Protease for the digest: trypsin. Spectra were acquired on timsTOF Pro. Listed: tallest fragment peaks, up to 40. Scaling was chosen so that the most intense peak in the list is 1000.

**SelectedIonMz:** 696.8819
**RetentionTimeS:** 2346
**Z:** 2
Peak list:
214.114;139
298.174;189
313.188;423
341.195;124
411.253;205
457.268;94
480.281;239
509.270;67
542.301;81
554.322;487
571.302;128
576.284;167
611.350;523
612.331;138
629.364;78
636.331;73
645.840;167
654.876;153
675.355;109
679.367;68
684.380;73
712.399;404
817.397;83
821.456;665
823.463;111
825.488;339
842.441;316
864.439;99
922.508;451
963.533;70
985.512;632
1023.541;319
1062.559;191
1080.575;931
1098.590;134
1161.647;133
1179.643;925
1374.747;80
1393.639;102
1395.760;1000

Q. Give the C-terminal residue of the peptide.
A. Lysine, written K.

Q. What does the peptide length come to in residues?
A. 13 amino acid residues.

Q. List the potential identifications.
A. NVVGTTPLMYAVK (99%)

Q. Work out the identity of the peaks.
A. b3 313.188, y4 480.281, internal PLMYA 576.284, internal PLMYAV 675.355, y7 821.456, y8 922.508, y9 1023.541, y10-18 1062.559, y10 1080.575, y11-18 1161.647, y11 1179.643